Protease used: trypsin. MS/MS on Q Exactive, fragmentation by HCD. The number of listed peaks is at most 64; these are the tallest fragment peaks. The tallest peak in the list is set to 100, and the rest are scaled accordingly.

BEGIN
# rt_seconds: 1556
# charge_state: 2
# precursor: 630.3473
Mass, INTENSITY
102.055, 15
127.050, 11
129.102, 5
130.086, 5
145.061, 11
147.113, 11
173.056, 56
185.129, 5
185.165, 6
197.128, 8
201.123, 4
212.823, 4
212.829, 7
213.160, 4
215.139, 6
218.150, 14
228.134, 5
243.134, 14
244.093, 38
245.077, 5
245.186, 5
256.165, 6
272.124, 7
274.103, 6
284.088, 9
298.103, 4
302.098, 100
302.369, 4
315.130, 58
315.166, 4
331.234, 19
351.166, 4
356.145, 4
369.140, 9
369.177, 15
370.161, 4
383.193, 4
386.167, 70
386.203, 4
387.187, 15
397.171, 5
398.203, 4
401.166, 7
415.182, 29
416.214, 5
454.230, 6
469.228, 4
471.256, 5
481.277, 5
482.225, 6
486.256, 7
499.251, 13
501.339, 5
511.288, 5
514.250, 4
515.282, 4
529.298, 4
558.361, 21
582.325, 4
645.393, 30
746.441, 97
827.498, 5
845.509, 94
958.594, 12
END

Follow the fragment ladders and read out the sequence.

Taking the precursor at m/z 630.3473 with its charge of 2+, we get a neutral mass of 1258.680 Da.

y ladder, starting at 19.018 for water plus a proton, read from the C-terminus:
y1 147.113: +128.095 = K
y2 218.150: +71.037 = A
y3 331.234: +113.084 = L/I
y5 501.339: +170.105 = a gap that could be A + V, or G + L/I
y6 558.361: +57.022 = G
y7 645.393: +87.032 = S
y8 746.441: +101.048 = T
y9 845.509: +99.068 = V
y10 958.594: +113.085 = L/I
From the end of the y ladder to the whole peptide (MH+): 301.09 = a gap that could be D + W

We read the b series from the N-terminus, starting from a proton (1.007):
b2 173.056: +172.049 = a gap that could be D + G
b3 302.098: +129.042 = E
b4 415.182: +113.084 = L/I
b5 514.250: +99.068 = V

Result: [172.049 Da]ELVTSG[170.105 Da]LAK, incomplete where a mass is shown. Leu and Ile weigh the same, so both are written L.

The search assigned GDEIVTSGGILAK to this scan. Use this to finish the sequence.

The gap of 172.049 is GD, calculated 172.048.
The gap of 170.105 is GI, calculated 170.106.
Whole peptide: calculated 1258.677 Da, measured 1258.680.

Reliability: 0.99
Assignments: 302.098 (b3); 746.441 (y8); 845.509 (y9); 173.056 (b2); 645.393 (y7); 415.182 (b4); 558.361 (y6); 331.234 (y3); 102.055 (imm. E); 387.187 (a4); 243.134 (int(EI)); 218.150 (y2); 958.594 (y10); 147.113 (y1); 145.061 (a2); 284.088 (b3-H2O); 486.256 (a5); 215.139 (int(EI-CO)); 274.103 (a3); 185.165 (int(IV-CO)); 129.102 (y1-H2O); 228.134 (int(GGI)); 397.171 (b4-H2O); 245.077 (int(DE)); 827.498 (y9-H2O); 185.129 (int(LA)); 501.339 (y5); 130.086 (y1-NH3); 514.250 (b5); 201.123 (y2-NH3); 315.166 (int(SGGI)); 213.160 (int(IV))